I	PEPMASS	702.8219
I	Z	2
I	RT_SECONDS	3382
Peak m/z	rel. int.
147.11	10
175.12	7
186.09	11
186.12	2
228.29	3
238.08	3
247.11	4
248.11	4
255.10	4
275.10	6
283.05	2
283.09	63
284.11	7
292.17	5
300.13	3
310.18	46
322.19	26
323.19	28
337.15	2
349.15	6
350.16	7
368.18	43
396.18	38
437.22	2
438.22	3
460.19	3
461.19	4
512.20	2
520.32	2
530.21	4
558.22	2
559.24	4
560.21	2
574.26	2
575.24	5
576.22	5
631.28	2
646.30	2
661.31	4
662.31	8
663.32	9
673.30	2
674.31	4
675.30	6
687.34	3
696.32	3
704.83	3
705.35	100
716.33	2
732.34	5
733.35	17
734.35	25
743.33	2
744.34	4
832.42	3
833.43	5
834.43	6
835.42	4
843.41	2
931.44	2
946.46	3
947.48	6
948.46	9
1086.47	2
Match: [Gln->pyro-Glu]-QYGQNVASHDFR
Estimated confidence: strong
Elemental formula: C61H85N19O20; Calculated monoisotopic mass: 1403.6218 Da; Error: +5.3 ppm; Intensity explained: 10%; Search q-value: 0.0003; Protein: Egg-specific protein (693022, Q17219); Position in protein: 453-464; Organism: Bombyx mori; Measured neutral mass: 1403.629 Da; Order not shown by the fragments: Q1-Y2, G3-Q4, N5-V6, S8-H9
Ion assignments:
  175.12 y1+
  247.11 a2+
  275.10 b2+
  322.19 y2+
  437.22 y3+
  460.19 b4+
  661.31 y5+
  673.30 b6+
  732.34 y6+
  744.34 b7+

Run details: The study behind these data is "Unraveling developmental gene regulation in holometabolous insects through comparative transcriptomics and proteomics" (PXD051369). The material is from Bombyx mori. Sample details: material: whole animal; time: egg, freshly laid (white); stage: egg. Protein digestion was performed with trypsin. Mass spectrometer: Orbitrap Exploris 480. Fragmentation method: HCD.